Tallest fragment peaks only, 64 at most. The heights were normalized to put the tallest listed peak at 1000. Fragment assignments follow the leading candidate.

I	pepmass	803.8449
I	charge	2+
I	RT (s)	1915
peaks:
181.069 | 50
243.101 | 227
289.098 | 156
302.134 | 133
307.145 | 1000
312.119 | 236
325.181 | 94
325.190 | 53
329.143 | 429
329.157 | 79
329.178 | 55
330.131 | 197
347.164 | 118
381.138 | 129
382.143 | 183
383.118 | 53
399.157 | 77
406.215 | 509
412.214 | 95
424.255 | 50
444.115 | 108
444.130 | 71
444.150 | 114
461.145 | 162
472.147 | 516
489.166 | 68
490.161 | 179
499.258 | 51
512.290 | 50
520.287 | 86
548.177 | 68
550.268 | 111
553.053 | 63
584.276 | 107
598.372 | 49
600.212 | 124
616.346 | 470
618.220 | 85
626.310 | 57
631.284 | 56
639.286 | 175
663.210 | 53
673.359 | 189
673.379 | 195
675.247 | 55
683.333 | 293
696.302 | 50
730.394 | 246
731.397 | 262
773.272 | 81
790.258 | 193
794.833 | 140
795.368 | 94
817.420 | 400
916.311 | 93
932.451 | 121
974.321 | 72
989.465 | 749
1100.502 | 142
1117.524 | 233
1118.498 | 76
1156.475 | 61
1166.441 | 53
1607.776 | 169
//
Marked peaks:
- 243.101: b2+
- 289.098: internal C[Carbamidomethyl]Q
- 302.134: a3+
- 307.145: y2+
- 312.119: b3-H2O+
- 325.190: internal GGPL
- 330.131: b3+
- 406.215: y3+
- 461.145: internal C[Carbamidomethyl]QGD
- 472.147: b4-H2O+
- 490.161: b4+
- 550.268: y11-H2O++
- 600.212: b5-H2O+
- 616.346: y5+
- 618.220: b5+
- 639.286: y12++
- 673.379: y6+
- 675.247: b6+
- 730.394: y7+
- 790.258: b7+
- 794.833: precursor-H2O++
- 817.420: y8+
- 916.311: b9-H2O+
- 932.451: y9+
- 974.321: b10-NH3+
- 989.465: y10+
- 1100.502: y11-NH3+
- 1117.524: y11+
Match: [Formyl]-VDSC[Carbamidomethyl]QGDSGGPLVC[Carbamidomethyl]K
Match probability: 0.85
Other candidates: none of these (confidence 0.15)
Modifications: formylation on the N-terminus, carbamidomethylation on C4 and carbamidomethylation on C14 | Theoretical neutral mass: 1605.6763 Da | Share of listed intensity explained: 65% | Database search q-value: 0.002

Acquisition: Recorded for this sample: extract: PBS wash with protease inhibitors. Peptides were produced with trypsin as the protease. Measurements were performed with timsTOF Pro as the instrument.